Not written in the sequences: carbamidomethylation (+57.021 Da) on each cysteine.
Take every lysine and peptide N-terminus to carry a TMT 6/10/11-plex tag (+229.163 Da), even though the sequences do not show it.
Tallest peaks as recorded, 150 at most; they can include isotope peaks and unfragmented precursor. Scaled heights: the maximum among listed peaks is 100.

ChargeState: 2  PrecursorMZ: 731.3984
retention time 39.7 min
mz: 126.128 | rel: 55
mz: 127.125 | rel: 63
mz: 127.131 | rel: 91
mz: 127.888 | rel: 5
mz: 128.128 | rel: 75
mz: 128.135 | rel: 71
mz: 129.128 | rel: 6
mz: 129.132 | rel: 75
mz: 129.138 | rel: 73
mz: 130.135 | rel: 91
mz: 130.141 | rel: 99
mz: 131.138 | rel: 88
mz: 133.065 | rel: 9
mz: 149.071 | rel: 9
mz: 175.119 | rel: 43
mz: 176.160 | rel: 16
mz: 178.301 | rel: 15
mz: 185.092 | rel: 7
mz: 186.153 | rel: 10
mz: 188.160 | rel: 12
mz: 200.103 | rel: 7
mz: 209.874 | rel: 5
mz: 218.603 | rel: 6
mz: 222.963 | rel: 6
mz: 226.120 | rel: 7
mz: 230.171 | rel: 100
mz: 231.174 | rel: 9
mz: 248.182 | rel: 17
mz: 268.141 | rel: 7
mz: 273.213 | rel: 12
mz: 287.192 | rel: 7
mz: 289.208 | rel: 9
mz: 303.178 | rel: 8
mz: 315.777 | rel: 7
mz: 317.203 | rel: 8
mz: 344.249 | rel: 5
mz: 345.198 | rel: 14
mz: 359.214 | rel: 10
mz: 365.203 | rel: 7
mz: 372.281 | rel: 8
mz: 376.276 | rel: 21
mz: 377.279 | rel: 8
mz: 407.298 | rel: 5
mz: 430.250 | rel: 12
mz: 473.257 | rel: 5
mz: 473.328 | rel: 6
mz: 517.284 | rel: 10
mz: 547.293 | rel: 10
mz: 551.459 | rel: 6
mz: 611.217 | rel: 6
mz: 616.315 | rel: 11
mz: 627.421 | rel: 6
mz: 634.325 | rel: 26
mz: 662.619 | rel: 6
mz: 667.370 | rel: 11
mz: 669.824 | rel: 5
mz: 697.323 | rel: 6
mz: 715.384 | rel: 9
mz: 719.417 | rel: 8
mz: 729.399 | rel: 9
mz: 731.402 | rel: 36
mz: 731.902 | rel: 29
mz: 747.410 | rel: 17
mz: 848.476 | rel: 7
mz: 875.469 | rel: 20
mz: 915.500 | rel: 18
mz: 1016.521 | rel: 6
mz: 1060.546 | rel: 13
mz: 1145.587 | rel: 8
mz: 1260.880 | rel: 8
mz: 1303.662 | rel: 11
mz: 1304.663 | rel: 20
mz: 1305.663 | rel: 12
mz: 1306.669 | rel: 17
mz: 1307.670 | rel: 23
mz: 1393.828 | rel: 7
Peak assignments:
175.119  y(1) +R
303.178  y(2) +Q
715.384  y(6)
915.500  y(8) +SL
1145.587  y(10) +TE
317.203  b(1) +S
547.293  b(3) +TE
634.325  b(4) +S
747.410  b(5) +L
875.469  b(6) +Q
1060.546  b(8) +AN
616.315  b(4)-H2O
729.399  b(5)-H2O
289.208  a(1)
719.417  a(5)
731.402  prec++
230.171  intact tag
126.128  reporter ion
127.125  reporter ion
127.131  reporter ion
128.128  reporter ion
128.135  reporter ion
129.128  reporter ion
129.132  reporter ion
129.138  reporter ion
130.135  reporter ion
130.141  reporter ion
131.138  reporter ion
231.174  intact tag M+1
731.902  prec++ M+1
Best match: STESLQANVQR
Chance of being right: 99%
Modified residues: only the fixed ones
Elemental formula: C57[13C]4H105N18[15N]O22
Precursor mass error: +2.5 ppm
Bonds covered: 8 of 10
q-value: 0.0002
Organism: Mus musculus
Neutral mass: 1460.782 Da
Order not fixed by the main ion series: T2-E3, A7-N8

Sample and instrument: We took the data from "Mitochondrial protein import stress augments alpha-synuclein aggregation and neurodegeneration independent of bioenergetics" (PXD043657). The analysed material came from Mus musculus. The digesting enzyme was trypsin. Spectrometer: Orbitrap Fusion Lumos.